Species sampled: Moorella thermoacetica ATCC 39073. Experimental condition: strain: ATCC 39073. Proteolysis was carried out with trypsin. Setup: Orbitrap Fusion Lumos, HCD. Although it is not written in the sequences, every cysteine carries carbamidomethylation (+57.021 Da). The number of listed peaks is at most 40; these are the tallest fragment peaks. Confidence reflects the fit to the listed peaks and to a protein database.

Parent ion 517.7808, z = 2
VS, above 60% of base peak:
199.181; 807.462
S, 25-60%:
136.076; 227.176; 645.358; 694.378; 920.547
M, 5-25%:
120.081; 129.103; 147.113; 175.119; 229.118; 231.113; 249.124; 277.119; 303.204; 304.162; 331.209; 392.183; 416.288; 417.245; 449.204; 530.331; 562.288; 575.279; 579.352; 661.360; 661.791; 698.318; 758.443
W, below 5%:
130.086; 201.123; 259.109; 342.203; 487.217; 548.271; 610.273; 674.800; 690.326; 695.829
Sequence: EFIDLLER (0.99)
Modifications: none; Formula: C47H75N11O15; Calculated monoisotopic mass: 1033.5444 Da; Explained intensity: 25%; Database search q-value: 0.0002; Measured neutral mass: 1033.547 Da
Fragment matches:
ion	m/z
y5	645.358
y6	758.443
y4	530.331
a2	249.124
y1	175.119
y3	417.245
immonium F	120.081
b2	277.119
y2	304.162
b4-H2O	487.217
IDL internal	342.203
b2-H2O	259.109
Another precursor seems to contribute: ILLDYLGVK, 2+, precursor 517.32. Ions: y1 147.113, b2 227.176, y3 303.204, y4 416.288, y5 579.352, y6 694.378, y7 807.462, y8 920.547